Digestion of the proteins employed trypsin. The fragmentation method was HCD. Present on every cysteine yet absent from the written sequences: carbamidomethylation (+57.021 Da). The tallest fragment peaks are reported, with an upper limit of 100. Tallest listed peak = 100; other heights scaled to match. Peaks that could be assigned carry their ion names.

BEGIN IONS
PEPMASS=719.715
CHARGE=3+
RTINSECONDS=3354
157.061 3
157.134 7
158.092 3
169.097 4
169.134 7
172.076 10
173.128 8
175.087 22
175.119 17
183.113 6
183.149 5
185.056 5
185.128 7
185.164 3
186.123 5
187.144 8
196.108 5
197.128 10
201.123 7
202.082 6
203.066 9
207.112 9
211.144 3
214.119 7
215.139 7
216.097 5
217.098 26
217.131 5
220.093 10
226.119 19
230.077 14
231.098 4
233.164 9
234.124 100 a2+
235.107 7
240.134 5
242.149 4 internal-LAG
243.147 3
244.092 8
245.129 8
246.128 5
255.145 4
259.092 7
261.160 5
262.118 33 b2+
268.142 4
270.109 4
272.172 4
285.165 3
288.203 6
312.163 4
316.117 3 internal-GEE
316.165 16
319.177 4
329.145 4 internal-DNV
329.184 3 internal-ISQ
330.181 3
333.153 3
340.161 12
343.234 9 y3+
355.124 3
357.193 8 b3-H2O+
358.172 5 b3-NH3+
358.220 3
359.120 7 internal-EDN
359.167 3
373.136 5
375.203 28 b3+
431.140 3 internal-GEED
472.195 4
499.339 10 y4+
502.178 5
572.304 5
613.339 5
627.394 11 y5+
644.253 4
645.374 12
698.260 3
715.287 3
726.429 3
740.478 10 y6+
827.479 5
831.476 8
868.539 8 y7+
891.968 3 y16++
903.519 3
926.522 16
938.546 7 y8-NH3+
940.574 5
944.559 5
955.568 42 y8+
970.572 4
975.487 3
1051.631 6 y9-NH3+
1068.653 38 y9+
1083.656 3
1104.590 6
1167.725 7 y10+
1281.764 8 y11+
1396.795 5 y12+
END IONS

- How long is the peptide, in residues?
  19 residues.

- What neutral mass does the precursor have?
  2156.123 Da [(m/z − 1.00728) × 3].

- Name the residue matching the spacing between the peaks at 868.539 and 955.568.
  The spacing of 87.029 matches serine (S), whose residue mass is 87.032.

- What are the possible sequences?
  NFLAGEEDNVISQIQRPVK [99%]

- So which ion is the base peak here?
  The ion at m/z 234.124 is a2+, corresponding to the first 2 residues (NF), charge 1+, minus CO.

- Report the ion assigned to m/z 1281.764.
  m/z 1281.764 is assigned as y11+, that is, the last 11 residues (NVISQIQRPVK), charge 1+.

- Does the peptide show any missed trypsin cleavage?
  None present.